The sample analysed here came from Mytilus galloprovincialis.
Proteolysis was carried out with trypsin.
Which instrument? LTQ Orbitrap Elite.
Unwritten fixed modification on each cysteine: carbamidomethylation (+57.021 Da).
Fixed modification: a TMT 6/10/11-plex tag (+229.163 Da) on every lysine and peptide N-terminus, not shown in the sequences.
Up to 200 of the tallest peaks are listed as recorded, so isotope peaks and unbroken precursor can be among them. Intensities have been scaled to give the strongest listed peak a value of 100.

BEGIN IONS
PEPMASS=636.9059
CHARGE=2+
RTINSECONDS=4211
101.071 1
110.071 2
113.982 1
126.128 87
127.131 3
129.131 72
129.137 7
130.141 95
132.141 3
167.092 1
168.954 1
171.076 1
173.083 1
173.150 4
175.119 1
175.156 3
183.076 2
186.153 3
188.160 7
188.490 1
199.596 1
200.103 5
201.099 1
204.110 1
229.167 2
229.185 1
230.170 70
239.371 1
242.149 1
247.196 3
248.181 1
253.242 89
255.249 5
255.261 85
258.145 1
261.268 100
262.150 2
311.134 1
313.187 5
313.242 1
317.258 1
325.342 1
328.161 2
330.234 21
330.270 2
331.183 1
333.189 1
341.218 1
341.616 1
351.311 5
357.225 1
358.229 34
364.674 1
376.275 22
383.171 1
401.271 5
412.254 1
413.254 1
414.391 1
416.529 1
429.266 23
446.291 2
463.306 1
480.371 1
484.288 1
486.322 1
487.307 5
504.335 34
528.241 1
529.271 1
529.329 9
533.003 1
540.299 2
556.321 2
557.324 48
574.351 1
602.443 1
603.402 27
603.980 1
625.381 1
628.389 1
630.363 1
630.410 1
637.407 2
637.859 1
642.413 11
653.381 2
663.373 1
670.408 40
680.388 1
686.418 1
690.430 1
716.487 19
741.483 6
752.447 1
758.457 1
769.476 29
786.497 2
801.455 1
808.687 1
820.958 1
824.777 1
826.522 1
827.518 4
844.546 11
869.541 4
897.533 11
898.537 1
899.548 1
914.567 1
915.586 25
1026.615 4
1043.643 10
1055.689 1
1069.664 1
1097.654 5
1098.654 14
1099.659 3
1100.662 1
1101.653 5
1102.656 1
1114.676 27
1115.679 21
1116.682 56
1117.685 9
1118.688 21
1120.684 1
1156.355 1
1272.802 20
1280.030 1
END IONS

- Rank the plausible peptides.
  {"QAQLVQK": "99%"}

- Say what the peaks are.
  376.275  y1
504.335  y2
603.402  y3
716.487  y4
844.546  y5
915.586  y6
358.229  b1
429.266  b2
557.324  b3
670.408  b4
769.476  b5
897.533  b6
486.322  y2-H2O
487.307  y2-NH3
827.518  y5-NH3
540.299  b3-NH3
653.381  b4-NH3
752.447  b5-NH3
330.234  a1
401.271  a2
529.329  a3
642.413  a4
741.483  a5
869.541  a6
628.389  precursor-NH3^2+
1272.802  precursor
313.187  AQL internal
341.218  QLV internal
412.254  AQLV internal
101.071  Q immonium
230.170  tag ion
126.128  tag reporter
127.131  tag reporter
129.131  tag reporter
129.137  tag reporter
130.141  tag reporter
413.254  AQLV internal iso1
898.537  b6 iso1

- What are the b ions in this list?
  b1, b2, b3, b4, b5 and b6.

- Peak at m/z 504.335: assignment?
  At m/z 504.335 the ion is y2, which denotes the last 2 residues (QK), charge 1+.

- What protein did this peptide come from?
  Rootletin (MGAL_10B030738, A0A8B6DTX0), residues 193 to 199.

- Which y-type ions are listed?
  y1, y2, y3, y4, y5 and y6.